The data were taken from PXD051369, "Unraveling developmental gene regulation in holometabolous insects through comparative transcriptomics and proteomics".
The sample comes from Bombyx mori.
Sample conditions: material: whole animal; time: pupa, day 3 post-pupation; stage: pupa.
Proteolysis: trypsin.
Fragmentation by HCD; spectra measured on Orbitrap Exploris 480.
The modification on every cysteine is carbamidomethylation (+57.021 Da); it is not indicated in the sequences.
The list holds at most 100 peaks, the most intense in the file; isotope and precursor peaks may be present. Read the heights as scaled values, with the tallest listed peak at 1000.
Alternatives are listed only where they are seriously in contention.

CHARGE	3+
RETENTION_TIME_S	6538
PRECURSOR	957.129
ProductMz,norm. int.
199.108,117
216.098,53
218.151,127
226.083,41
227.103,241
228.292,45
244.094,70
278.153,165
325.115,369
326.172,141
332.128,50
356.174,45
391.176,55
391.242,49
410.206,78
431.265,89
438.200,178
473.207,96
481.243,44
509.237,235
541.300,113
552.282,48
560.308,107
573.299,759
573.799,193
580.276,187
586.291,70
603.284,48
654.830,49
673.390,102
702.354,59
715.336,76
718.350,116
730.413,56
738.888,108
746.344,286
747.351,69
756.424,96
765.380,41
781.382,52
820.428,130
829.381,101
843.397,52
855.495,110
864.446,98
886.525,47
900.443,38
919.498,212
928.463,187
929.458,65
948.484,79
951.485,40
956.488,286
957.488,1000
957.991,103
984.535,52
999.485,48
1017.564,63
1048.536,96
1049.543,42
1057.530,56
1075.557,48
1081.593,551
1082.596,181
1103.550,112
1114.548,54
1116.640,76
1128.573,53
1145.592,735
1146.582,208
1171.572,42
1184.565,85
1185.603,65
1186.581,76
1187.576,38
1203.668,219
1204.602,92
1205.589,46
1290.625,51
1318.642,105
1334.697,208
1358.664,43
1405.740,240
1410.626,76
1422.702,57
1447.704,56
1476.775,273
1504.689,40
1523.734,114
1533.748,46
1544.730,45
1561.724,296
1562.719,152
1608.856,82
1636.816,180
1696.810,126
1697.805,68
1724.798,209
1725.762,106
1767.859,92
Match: FGWFAHPIFTNEGGYPEVM[+15.9949]IENVAK (near certain)
Chemical formula: C135H189N31O37S
Monoisotopic mass: 2868.3581 Da
Share of listed intensity explained: 48%
Backbone bonds with an ion: 17 of 24
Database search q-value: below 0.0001
Protein: beta-glucosidase (692627, Q86D78)
Protein positions: 271-295
Taxon: Bombyx mori
Order not shown by the fragments: F1-W3, F4-H6, I8-F9, N22-V23, A24-K25
Peak labels:
y10 2+	573.299
y10	1145.592
y10-CH4SO	1081.593
b14	1561.724
b6	746.344
y8	919.498
b15	1724.798
y10 2+ isotope	573.799
y10-CH4SO isotope	1082.596
b14 isotope	1562.719
int PEV	326.172
y7	820.428
y2	218.151
a6	718.350
y10-CH4SO 2+	541.300
b9	1103.550
y8-CH4SO	855.495
y5	560.308
b11	1318.642
y6	673.390
y9	1048.536
y7-CH4SO	756.424
int PEVM[+15.9949]	473.207
b10	1204.602
y4	431.265
b10-H2O	1186.581
b12-H2O 2+	715.336
int EGG	244.094
int PEVM[+15.9949]I	586.291
b6 isotope	747.351
y13	1422.702
b12	1447.704
b3	391.176
y10-NH3	1128.573
b7	843.397
y9-CH4SO	984.535
y11-H2O	1290.625
y11 2+	654.830
a9	1075.557
b9 2+	552.282
y14-H2O	1533.748
int FAH	356.174
y9 isotope	1049.543
int EGG-H2O	226.083
b13	1504.689
b10-H2O isotope	1187.576